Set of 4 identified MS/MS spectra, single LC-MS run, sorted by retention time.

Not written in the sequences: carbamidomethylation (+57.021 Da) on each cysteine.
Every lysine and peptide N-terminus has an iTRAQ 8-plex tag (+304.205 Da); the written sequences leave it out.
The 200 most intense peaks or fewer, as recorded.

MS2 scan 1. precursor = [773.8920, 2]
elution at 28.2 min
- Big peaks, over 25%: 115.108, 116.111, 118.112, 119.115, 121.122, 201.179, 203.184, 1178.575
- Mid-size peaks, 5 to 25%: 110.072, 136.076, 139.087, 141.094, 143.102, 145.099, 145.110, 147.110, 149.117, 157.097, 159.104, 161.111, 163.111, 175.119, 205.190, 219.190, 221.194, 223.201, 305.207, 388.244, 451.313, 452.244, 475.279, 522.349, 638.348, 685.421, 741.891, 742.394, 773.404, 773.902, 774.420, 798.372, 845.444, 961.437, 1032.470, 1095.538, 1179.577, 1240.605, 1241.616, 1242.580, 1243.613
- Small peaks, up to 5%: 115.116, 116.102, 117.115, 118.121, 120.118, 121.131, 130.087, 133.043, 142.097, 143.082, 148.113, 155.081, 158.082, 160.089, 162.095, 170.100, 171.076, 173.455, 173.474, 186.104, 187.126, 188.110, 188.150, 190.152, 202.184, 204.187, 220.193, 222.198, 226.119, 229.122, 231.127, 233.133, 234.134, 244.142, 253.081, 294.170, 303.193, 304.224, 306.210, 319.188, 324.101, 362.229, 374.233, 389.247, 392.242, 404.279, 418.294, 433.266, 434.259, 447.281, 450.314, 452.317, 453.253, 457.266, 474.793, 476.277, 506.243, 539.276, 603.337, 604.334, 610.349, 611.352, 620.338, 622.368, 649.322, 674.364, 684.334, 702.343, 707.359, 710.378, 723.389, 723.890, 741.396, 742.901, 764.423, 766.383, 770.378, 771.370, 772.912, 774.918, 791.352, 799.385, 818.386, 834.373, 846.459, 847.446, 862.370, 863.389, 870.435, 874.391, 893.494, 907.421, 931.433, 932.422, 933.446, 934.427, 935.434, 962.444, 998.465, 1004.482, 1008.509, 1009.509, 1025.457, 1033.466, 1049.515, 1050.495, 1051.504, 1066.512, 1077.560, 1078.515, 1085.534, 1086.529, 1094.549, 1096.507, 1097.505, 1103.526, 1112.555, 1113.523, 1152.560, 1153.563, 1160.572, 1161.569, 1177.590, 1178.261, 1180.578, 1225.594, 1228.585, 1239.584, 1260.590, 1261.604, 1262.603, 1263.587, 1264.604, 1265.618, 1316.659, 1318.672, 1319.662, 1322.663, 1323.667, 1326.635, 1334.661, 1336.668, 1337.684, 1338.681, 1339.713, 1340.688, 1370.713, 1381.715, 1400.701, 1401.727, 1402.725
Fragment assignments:
115.108 → reporter
115.116 → reporter
116.102 → reporter
116.111 → reporter
117.115 → reporter
118.112 → reporter
118.121 → reporter
119.115 → reporter
120.118 → reporter
121.122 → reporter
133.043 → imm(C(cam))
136.076 → imm(Y)
451.313 → y1
452.244 → b1
452.317 → y1 iso1
475.279 → b2-CH4SO
522.349 → y2
539.276 → b2
684.334 → b3-H2O
685.421 → y3
702.343 → b3
741.891 → precursor-CH4SO²⁺
742.394 → precursor-CH4SO²⁺ iso1
742.901 → precursor-CH4SO²⁺ iso2
798.372 → b4-CH4SO
834.373 → a4
845.444 → y4
862.370 → b4
961.437 → b5-CH4SO
962.444 → b5-CH4SO iso1
1008.509 → y5
1009.509 → y5 iso1
1032.470 → b6-CH4SO
1033.466 → b6-CH4SO iso1
1078.515 → y6-NH3
1095.538 → y6
Match: M(ox)SYCYAK
Certainty: 90%
Modifications: oxidation on M1
Molecular formula: C54[13C]14H107N15[15N]2O19S2
Mass error: -5.6 ppm
Order taken from the database: none

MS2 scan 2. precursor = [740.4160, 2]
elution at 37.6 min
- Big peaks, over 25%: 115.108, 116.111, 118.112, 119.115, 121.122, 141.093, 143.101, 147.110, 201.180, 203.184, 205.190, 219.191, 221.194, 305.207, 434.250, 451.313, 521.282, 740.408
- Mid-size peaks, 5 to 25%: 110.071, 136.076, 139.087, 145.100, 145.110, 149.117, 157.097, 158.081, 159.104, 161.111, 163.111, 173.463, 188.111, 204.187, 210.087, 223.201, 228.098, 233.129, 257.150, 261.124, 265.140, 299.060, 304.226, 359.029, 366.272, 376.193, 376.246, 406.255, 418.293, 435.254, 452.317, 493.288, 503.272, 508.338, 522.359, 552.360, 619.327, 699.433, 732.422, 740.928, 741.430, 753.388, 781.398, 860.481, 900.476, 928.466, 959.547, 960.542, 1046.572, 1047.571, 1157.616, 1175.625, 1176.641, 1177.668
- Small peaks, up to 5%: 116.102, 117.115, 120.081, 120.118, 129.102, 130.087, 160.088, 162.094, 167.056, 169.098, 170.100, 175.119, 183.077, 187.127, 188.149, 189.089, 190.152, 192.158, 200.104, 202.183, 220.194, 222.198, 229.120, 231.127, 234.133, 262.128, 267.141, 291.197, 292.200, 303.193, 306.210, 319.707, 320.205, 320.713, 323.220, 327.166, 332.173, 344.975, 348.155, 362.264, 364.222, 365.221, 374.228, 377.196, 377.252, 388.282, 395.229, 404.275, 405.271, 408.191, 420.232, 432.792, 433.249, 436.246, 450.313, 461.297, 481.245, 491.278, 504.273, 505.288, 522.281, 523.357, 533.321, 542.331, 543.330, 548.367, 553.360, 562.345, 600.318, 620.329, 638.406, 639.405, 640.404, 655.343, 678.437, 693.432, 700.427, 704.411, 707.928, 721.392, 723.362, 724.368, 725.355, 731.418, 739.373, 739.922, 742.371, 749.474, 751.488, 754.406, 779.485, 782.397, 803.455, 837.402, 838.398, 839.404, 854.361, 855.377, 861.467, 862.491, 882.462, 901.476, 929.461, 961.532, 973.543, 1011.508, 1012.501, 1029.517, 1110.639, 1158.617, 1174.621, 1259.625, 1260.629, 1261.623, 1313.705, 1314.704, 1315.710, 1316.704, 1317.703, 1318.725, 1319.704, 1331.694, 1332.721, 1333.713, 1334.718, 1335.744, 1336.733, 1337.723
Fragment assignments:
115.108 → reporter
116.102 → reporter
116.111 → reporter
117.115 → reporter
118.112 → reporter
119.115 → reporter
120.118 → reporter
121.122 → reporter
136.076 → imm(Y)
348.155 → int(SPY)
406.255 → a1
408.191 → int(PYF)
434.250 → b1
435.254 → b1 iso1
451.313 → y1
452.317 → y1 iso1
493.288 → a2
503.272 → b2-H2O
504.273 → b2-H2O iso1
521.282 → b2
522.281 → b2 iso1
552.360 → y2
553.360 → y2 iso1
600.318 → b3-H2O
699.433 → y3
731.418 → precursor-H2O²⁺
740.408 → precursor²⁺
781.398 → b4
782.397 → b4 iso1
862.491 → y4
900.476 → a5
901.476 → a5 iso1
928.466 → b5
929.461 → b5 iso1
959.547 → y5
960.542 → y5 iso1
1011.508 → b6-H2O
1029.517 → b6
1046.572 → y6
1047.571 → y6 iso1
Match: ESPYFTK
Certainty: 99%
Modifications: only the fixed ones
Molecular formula: C55[13C]14H106N14[15N]2O19
Mass error: -3.8 ppm
Order taken from the database: none

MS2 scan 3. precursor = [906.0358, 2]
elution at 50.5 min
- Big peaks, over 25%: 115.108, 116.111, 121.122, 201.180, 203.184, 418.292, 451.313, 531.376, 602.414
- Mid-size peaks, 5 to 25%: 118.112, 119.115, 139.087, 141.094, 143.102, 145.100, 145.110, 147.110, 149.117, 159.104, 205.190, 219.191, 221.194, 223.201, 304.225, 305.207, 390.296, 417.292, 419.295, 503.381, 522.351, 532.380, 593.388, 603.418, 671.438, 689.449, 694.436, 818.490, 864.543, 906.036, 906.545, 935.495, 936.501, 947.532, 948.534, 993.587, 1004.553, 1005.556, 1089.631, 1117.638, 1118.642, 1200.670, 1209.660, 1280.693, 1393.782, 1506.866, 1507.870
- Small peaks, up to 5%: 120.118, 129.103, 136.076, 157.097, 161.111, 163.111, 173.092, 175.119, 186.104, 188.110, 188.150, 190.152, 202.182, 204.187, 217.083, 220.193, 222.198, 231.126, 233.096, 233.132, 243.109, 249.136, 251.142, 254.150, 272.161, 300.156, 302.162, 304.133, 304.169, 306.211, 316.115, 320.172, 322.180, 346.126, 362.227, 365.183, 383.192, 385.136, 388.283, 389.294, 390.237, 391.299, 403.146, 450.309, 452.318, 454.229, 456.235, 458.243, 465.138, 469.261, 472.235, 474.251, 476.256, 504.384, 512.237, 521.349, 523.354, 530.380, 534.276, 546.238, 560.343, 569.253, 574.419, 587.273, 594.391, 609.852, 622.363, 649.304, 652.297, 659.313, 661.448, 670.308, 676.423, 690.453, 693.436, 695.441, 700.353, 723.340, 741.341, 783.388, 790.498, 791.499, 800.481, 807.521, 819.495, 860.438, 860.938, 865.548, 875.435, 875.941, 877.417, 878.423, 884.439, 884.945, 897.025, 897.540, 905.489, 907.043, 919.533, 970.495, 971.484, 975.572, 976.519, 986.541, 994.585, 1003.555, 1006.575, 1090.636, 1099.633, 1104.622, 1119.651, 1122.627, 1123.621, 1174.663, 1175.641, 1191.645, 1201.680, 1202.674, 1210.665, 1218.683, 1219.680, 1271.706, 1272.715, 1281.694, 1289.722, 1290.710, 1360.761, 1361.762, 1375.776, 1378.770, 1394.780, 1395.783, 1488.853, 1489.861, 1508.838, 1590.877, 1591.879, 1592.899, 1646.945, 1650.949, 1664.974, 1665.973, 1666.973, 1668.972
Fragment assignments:
115.108 → reporter
116.111 → reporter
118.112 → reporter
119.115 → reporter
120.118 → reporter
121.122 → reporter
173.092 → int(TA)
217.083 → int(SE)
254.150 → int(LAS-H2O)
272.161 → int(LAS)
300.156 → int(EGI)
316.115 → int(EEG)
346.126 → int(SEE)
390.296 → a1
391.299 → a1 iso1
403.146 → int(SEEG)
418.292 → b1
419.295 → b1 iso1
451.313 → y1
452.318 → y1 iso1
503.381 → a2
504.384 → a2 iso1
522.351 → y2
523.354 → y2 iso1
531.376 → b2
532.380 → b2 iso1
574.419 → a3
593.388 → y3
594.391 → y3 iso1
602.414 → b3
603.418 → b3 iso1
661.448 → a4
671.438 → b4-H2O
676.423 → y4-H2O
689.449 → b4
690.453 → b4 iso1
694.436 → y4
695.441 → y4 iso1
790.498 → y5-NH3
791.499 → y5-NH3 iso1
800.481 → b5-H2O
807.521 → y5
818.490 → b5
819.495 → b5 iso1
864.543 → y6
865.548 → y6 iso1
897.025 → precursor-H2O²⁺
906.036 → precursor²⁺
906.545 → precursor²⁺ iso1
907.043 → precursor²⁺ iso2
919.533 → a6
947.532 → b6
948.534 → b6 iso1
975.572 → y7-H2O
986.541 → b7-H2O
993.587 → y7
994.585 → y7 iso1
1004.553 → b7
1005.556 → b7 iso1
1099.633 → b8-H2O
1104.622 → y8-H2O
1117.638 → b8
1118.642 → b8 iso1
1119.651 → b8 iso2
1122.627 → y8
1123.621 → y8 iso1
1191.645 → y9-H2O
1200.670 → b9-H2O
1201.680 → b9-H2O iso1
1202.674 → b9-H2O iso2
1209.660 → y9
1210.665 → y9 iso1
1218.683 → b9
1219.680 → b9 iso1
1271.706 → b10-H2O
1272.715 → b10-H2O iso1
1280.693 → y10
1281.694 → y10 iso1
1289.722 → b10
1360.761 → b11
1361.762 → b11 iso1
1375.776 → y11-H2O
1393.782 → y11
1394.780 → y11 iso1
1395.783 → y11 iso2
Match: LLASEEGITAAK
Certainty: 99%
Modifications: only the fixed ones
Molecular formula: C66[13C]14H139N19[15N]2O25
Mass error: -5.0 ppm
Order taken from the database: none

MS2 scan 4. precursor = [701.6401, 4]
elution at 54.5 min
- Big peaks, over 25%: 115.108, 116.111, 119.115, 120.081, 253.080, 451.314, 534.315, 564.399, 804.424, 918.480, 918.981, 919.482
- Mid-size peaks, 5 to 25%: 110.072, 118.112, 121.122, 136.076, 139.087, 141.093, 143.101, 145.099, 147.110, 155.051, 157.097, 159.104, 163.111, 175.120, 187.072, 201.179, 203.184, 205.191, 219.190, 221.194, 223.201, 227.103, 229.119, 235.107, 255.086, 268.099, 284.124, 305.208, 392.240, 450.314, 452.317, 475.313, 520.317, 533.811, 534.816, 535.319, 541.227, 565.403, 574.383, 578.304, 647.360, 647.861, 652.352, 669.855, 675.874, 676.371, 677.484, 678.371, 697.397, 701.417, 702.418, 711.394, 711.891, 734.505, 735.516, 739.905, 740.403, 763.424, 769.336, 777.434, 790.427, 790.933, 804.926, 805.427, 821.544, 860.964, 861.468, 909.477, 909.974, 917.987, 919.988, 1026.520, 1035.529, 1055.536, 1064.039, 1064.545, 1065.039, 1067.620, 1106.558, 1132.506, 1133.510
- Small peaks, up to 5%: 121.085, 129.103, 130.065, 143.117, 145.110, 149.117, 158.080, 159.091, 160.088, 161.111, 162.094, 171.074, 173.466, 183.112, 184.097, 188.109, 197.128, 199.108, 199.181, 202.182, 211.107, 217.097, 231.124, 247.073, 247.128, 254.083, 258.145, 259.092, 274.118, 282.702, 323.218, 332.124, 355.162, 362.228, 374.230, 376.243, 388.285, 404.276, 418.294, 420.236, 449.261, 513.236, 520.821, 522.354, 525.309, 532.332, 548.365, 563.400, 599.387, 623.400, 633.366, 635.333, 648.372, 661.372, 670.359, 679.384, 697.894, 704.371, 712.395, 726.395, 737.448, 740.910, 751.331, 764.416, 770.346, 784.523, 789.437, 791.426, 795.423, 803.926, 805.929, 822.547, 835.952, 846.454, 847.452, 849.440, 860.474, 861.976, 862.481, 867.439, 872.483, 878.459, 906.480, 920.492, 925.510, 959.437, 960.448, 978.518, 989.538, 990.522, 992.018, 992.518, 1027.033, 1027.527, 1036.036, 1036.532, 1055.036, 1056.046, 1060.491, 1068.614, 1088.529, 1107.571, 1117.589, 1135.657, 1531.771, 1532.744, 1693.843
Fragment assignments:
115.108 → reporter
116.111 → reporter
118.112 → reporter
119.115 → reporter
121.122 → reporter
187.072 → int(GE)
199.108 → int(PE-CO)
217.097 → int(FS-H2O)
227.103 → int(PE)
229.119 → int(LD)
235.107 → int(FS)
258.145 → int(SGL)
282.702 → y2²⁺
284.124 → int(PEG)
355.162 → int(PEGA)
392.240 → b1
449.261 → b2
451.314 → y1
452.317 → y1 iso1
525.309 → b5-H2O²⁺
533.811 → y7-NH3²⁺
534.315 → b5²⁺
534.816 → b5²⁺ iso1
535.319 → b5²⁺ iso2
564.399 → y2
565.403 → y2 iso1
578.304 → b3
635.333 → b4
647.360 → b7²⁺
647.861 → b7²⁺ iso1
675.874 → b8²⁺
676.371 → b8²⁺ iso1
677.484 → y3
697.397 → precursor-NH3⁴⁺
711.394 → b9²⁺
711.891 → b9²⁺ iso1
712.395 → b9²⁺ iso2
734.505 → y4
739.905 → b10²⁺
740.403 → b10²⁺ iso1
740.910 → b10²⁺ iso2
795.423 → b11-H2O²⁺
804.424 → b11²⁺
804.926 → b11²⁺ iso1
805.427 → b11²⁺ iso2
805.929 → b11²⁺ iso3
821.544 → y5
822.547 → y5 iso1
860.964 → b12²⁺
861.468 → b12²⁺ iso1
861.976 → b12²⁺ iso2
862.481 → b12²⁺ iso3
909.477 → b13-H2O²⁺
909.974 → b13-H2O²⁺ iso1
918.480 → b13²⁺
918.981 → b13²⁺ iso1
919.482 → b13²⁺ iso2
919.988 → b13²⁺ iso3
992.018 → b14²⁺
992.518 → b14²⁺ iso1
1026.520 → b15-H2O²⁺
1035.529 → b15²⁺
1036.036 → b15²⁺ iso1
1036.532 → b15²⁺ iso2
1055.036 → b16-H2O²⁺
1055.536 → b16-NH3²⁺
1056.046 → b16-NH3²⁺ iso1
1064.039 → b16²⁺
1064.545 → b16²⁺ iso1
1065.039 → b16²⁺ iso2
1067.620 → b5
1068.614 → b5 iso1
Match: SGEGKPEGAGELDFSGLLK
Certainty: 99%
Modifications: only the fixed ones
Molecular formula: C103[13C]21H203N30[15N]3O39
Mass error: -7.8 ppm
Order taken from the database: P6-E7

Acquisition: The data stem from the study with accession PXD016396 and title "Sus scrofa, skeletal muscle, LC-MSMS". The material is from Sus scrofa domesticus. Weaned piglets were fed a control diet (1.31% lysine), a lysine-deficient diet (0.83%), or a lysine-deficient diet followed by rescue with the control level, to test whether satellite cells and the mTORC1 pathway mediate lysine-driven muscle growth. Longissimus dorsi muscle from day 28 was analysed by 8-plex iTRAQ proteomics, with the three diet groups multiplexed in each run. Sample conditions: run type: fraction series; strain: Duroc x Landrace x Large White crossbred; material: longissimus dorsi skeletal muscle; multiplexed diets: control (1.31% lysine), lysine deficiency (0.83% lysine), lysine rescue, pooled reference; fraction: 12. Digest: trypsin. Instrument: Orbitrap Fusion; fragmentation: HCD.